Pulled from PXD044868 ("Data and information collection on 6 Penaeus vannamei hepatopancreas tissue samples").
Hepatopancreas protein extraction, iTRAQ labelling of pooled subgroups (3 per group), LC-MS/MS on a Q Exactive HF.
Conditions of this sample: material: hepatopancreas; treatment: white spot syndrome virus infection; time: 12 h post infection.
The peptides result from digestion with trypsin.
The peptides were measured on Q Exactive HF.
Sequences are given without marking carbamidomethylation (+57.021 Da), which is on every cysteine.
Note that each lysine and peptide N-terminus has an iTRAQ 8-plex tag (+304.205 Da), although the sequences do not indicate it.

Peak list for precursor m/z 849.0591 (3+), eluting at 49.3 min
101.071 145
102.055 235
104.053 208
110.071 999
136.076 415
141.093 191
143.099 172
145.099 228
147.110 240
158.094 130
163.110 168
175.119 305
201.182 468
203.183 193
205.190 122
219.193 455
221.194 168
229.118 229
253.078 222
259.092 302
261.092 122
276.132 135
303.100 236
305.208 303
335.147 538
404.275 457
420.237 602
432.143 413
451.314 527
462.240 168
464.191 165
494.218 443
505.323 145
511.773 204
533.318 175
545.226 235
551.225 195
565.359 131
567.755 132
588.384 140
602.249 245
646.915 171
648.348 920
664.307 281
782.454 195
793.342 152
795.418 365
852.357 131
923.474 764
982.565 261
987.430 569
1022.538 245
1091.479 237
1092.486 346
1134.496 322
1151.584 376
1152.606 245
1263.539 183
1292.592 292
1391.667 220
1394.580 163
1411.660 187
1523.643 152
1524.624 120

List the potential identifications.
DLDFQVEMEFHGELSECR
ID confidence: confident

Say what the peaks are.
110.071 -> H immonium, 648.348 -> b3+, 923.474 -> b5+, 420.237 -> b1+, 987.430 -> y8+, 335.147 -> y2+, 494.218 -> y8++, 1151.584 -> b7+, 795.418 -> b4+, 1134.496 -> y9+, 175.119 -> y1+, 664.307 -> y5+, 1022.538 -> b6+, 102.055 -> E immonium, 229.118 -> int LD, 104.053 -> M immonium, 551.225 -> y4+, 1411.660 -> b9+, 1263.539 -> y10+, 533.318 -> b2+, 464.191 -> y3+, 1394.580 -> y11+, 793.342 -> y6+, 1523.643 -> y12+, 101.071 -> Q immonium, 505.323 -> a2+, 276.132 -> int FQ, 567.755 -> y9++, 158.094 -> y1-NH3+, 261.092 -> int EM